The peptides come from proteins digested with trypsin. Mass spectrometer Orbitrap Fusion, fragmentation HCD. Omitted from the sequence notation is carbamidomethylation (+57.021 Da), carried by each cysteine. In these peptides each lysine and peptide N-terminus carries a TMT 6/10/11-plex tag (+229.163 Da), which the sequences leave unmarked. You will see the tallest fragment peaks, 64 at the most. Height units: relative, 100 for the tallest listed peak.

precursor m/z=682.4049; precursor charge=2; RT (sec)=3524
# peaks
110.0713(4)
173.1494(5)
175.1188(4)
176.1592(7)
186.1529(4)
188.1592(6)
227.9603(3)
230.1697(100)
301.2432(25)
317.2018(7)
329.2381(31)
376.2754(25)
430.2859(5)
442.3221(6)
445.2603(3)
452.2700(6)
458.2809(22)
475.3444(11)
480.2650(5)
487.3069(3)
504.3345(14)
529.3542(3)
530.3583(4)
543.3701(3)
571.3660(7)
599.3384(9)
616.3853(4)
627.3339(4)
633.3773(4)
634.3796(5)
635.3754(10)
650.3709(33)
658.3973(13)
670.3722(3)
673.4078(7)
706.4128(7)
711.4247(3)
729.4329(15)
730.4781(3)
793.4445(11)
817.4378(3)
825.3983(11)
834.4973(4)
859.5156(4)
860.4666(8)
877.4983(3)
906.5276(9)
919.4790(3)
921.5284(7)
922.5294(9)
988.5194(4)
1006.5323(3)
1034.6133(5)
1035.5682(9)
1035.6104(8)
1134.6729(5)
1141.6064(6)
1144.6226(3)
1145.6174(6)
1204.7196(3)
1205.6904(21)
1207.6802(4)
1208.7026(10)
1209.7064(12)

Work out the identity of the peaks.
230.1697: tag ion | 329.2381: b1+ | 301.2432: a1+ | 376.2754: y1+ | 458.2809: b2+ | 729.4329: b5+ | 504.3345: y2+ | 658.3973: b4+ | 793.4445: y5+ | 635.3754: y3+ | 1035.5682: y7+ | 906.5276: y6+ | 860.4666: b6+ | 571.3660: b3+ | 706.4128: y4+ | 430.2859: a2+ | 711.4247: b5-H2O+ | 487.3069: y2-NH3+ | 543.3701: a3+

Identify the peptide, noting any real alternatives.
VELSAMQK
Est. probability: 99%
Lower-ranked matches: none close